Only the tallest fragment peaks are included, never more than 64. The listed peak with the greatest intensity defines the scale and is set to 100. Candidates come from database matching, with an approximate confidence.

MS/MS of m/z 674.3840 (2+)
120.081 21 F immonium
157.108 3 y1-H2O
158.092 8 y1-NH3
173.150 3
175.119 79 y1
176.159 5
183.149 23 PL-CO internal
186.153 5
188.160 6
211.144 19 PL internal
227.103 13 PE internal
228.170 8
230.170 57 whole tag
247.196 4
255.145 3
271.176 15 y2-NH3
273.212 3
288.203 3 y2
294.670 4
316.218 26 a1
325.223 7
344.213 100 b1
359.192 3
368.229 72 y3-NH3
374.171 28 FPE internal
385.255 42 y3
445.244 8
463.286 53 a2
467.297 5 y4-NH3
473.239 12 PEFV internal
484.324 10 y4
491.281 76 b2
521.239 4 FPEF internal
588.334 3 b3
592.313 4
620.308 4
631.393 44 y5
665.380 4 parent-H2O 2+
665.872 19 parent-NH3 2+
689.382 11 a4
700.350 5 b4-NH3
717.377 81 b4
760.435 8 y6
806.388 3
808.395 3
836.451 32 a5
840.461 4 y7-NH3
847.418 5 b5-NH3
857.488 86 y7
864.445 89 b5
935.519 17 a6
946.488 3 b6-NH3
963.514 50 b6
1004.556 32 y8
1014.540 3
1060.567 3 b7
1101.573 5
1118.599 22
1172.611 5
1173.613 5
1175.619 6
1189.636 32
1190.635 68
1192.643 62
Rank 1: [+229.1629]-NFPEFVPLR (99%)
Mods: a TMT 6/10/11-plex tag on the N-terminus; Chemical formula: C62[13C]4H99N14[15N]O15; Theoretical neutral mass: 1346.7550 Da; Precursor error: -1.1 ppm; Cleavages seen: 8 of 8; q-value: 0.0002; Species: Drosophila melanogaster; Measured neutral mass: 1346.753 Da; Residues whose order the peaks leave open: none

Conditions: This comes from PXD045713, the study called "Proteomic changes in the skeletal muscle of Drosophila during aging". Source organism: Drosophila melanogaster. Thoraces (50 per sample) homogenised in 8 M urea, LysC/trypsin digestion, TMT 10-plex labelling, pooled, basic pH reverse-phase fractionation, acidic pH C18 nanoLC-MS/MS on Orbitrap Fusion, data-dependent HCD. Sample conditions: run type: fraction series; strain: w1118; material: thorax (skeletal muscle), male; mixed conditions: age 1 week and 8 weeks; fraction: 1. Proteolytic enzyme: trypsin. Instrument: Orbitrap Fusion; fragmentation: HCD.